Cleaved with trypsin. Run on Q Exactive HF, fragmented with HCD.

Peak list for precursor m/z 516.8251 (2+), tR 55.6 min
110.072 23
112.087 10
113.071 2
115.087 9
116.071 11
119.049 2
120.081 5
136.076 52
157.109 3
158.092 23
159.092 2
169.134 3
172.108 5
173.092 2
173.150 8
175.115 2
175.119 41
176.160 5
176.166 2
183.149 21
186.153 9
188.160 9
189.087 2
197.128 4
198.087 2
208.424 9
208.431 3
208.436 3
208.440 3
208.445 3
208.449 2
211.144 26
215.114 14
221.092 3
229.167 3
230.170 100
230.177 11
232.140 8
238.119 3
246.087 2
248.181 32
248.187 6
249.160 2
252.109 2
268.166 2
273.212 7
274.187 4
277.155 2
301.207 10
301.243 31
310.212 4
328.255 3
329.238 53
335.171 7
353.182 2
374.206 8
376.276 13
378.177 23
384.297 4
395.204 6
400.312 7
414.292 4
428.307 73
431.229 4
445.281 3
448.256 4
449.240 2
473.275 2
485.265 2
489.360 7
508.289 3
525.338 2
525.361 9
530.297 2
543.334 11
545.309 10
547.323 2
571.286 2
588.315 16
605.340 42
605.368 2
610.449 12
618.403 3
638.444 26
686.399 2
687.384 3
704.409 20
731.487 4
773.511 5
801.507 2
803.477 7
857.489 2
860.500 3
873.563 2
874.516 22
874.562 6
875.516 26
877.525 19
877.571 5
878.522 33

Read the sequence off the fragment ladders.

The neutral mass is 1031.636 Da for the 2+ precursor at m/z 516.8251.

y series, reading in from the C-terminus, initial value water plus a proton (19.018):
y1 175.119: +156.101 = R
y2 232.140: +57.021 = G
y3 395.204: +163.064 = Y
y4 508.289: +113.085 = L/I
y5 605.340: +97.051 = P
y6 704.409: +99.069 = V
Difference between MH+ and the last y ion: 328.23 = V with the terminal +229.16

Starting from a proton (1.007), the b series reads from the N-terminus:
b1 329.238: +328.231 = V with the terminal +229.16
b2 428.307: +99.069 = V
b3 525.361: +97.054 = P
b4 638.444: +113.083 = L/I
b5 801.507: +163.063 = Y
Remainder from the last b ion to MH+ minus water: 213.13 = a gap that may be G + R, or N + V (this step gives no order)

The assignment is [TMT6plex]-VVPLYGR, and calculation gives its mass as 1031.633 Da. These steps cannot tell L from I.

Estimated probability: 99%
Peak annotations: {"112.087": "imm(R-NH3)", "136.076": "imm(Y)", "157.109": "y1-H2O", "158.092": "y1-NH3", "169.134": "int(VP-CO)", "175.119": "y1", "183.149": "int(PL-CO)", "197.128": "int(VP)", "211.144": "int(PL)", "215.114": "y2-NH3", "221.092": "int(YG)", "230.170": "tag ion", "232.140": "y2", "249.160": "int(LY-CO)", "277.155": "int(LY)", "301.243": "a1", "310.212": "int(VPL)", "329.238": "b1", "374.206": "int(PLY)", "378.177": "y3-NH3", "395.204": "y3", "400.312": "a2", "428.307": "b2", "431.229": "int(PLYG)", "473.275": "int(VPLY)", "508.289": "y4", "525.361": "b3", "588.315": "y5-NH3", "605.340": "y5", "610.449": "a4", "638.444": "b4", "687.384": "y6-NH3", "704.409": "y6", "773.511": "a5", "801.507": "b5"}